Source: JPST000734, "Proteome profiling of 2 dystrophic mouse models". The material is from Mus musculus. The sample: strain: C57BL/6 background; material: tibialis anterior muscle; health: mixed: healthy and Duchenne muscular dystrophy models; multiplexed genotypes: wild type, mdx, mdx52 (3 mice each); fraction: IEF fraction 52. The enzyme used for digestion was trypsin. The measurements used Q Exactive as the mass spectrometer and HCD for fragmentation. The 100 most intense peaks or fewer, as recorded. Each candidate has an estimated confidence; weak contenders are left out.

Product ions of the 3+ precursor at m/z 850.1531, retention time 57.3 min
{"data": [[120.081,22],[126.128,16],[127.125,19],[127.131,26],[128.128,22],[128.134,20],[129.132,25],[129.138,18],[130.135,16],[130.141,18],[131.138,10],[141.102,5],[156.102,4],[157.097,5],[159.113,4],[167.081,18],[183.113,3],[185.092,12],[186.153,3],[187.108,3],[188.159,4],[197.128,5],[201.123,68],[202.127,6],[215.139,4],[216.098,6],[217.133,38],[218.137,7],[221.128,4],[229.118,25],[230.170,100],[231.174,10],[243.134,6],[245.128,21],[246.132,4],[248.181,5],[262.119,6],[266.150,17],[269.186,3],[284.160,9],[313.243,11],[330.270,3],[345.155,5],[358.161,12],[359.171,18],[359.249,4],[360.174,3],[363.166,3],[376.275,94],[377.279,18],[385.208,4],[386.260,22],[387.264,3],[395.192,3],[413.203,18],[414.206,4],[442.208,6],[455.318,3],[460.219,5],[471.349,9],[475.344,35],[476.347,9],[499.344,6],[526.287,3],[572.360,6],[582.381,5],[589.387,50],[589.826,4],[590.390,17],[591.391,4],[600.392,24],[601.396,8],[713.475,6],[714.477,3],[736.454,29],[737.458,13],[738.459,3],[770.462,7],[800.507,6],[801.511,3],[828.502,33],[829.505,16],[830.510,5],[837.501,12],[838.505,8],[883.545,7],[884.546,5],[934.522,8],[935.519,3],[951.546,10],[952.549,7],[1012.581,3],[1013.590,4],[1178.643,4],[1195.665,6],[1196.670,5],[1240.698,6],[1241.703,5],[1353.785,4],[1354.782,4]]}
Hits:
  DIEIK(tmt)PSVELPFNTFNVK(tmt)	99%
Molecular formula: C113[13C]8H192N24[15N]2O33 | Calculated monoisotopic mass: 2547.4354 Da | Precursor error: +0.8 ppm | Matched intensity: 91% | Protein: Titin (Ttn, A2ASS6) | Residues: 27179-27196 | Species: Mus musculus
Ion assignments: 120.081 -> Imm-F, 126.128 -> tag reporter, 127.125 -> tag reporter, 127.131 -> tag reporter, 128.128 -> tag reporter, 128.134 -> tag reporter, 129.132 -> tag reporter, 129.138 -> tag reporter, 130.135 -> tag reporter, 130.141 -> tag reporter, 131.138 -> tag reporter, 157.097 -> PS-28 internal, 159.113 -> SV-28 internal, 167.081 -> PS-18 internal, 185.092 -> PS internal, 187.108 -> SV internal, 201.123 -> a2, 202.127 -> a2 13C, 215.139 -> IE-28 internal, 216.098 -> NT internal, 217.133 -> PF-28 internal, 218.137 -> PF-28 internal 13C, 229.118 -> b2, 230.170 -> tag ion, 231.174 -> tag ion 13C, 243.134 -> IE internal, 245.128 -> PF internal, 246.132 -> PF internal 13C, 262.119 -> FN internal, 266.150 -> PSV-18 internal, 284.160 -> PSV internal, 345.155 -> FNT-18 internal, 358.161 -> b3, 359.171 -> PFN internal, 359.249 -> y1-17, 360.174 -> PFN internal 13C, 363.166 -> FNT internal, 376.275 -> y1, 377.279 -> y1 13C, 413.203 -> PSVE internal, 414.206 -> PSVE internal 13C, 455.318 -> K(tmt)P internal, 460.219 -> PFNT internal, 471.349 -> IK(tmt) internal, 475.344 -> y2, 476.347 -> y2 13C, 526.287 -> PSVEL internal, 572.360 -> y3-17, 582.381 -> EIK(tmt)-18 internal, 589.387 -> y3, 589.826 -> y8-17^2, 590.390 -> y3 13C, 591.391 -> y3 13C2, 600.392 -> EIK(tmt) internal, 601.396 -> EIK(tmt) internal 13C, 713.475 -> IEIK(tmt) internal, 714.477 -> IEIK(tmt) internal 13C, 736.454 -> y4, 737.458 -> y4 13C, 738.459 -> y4 13C2, 800.507 -> a5, 801.511 -> a5 13C, 828.502 -> b5, 829.505 -> b5 13C, 830.510 -> b5 13C2, 837.501 -> y5, 838.505 -> y5 13C, 934.522 -> y6-17, 935.519 -> y6-17 13C, 951.546 -> y6, 952.549 -> y6 13C, 1012.581 -> b7, 1013.590 -> b7 13C, 1178.643 -> y8-17, 1195.665 -> y8, 1196.670 -> y8 13C, 1240.698 -> b9, 1241.703 -> b9 13C, 1353.785 -> b10, 1354.782 -> b10 13C